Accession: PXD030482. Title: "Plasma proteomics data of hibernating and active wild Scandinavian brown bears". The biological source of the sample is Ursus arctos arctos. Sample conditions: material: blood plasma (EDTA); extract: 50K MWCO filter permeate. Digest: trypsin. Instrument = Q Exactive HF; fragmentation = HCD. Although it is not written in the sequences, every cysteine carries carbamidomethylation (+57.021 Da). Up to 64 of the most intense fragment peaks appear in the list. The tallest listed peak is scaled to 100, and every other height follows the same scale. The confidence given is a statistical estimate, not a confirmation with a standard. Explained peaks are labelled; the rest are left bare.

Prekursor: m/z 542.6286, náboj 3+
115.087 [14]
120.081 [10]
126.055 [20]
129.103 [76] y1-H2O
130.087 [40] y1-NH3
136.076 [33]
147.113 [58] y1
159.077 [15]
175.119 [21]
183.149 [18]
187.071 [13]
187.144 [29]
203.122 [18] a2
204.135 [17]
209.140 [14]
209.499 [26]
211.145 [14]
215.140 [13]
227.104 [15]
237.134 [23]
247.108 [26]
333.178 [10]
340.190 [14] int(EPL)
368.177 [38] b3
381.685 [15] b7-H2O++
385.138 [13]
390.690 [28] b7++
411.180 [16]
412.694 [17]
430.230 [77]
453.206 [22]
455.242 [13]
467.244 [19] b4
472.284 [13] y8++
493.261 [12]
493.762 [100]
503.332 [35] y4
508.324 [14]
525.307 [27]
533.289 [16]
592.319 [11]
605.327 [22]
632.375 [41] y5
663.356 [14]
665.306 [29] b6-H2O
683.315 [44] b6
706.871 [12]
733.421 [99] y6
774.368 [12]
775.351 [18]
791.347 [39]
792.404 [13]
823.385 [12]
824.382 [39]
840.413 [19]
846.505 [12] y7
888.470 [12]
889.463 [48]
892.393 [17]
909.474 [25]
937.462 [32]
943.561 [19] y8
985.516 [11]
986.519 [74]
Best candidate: MVHVSEPLTETVRK, very strong
Modified residues: none; Formula: C70H120N20O22S; Monoisotopic mass: 1624.8607 Da; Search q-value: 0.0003; Observed mass: 1624.864 Da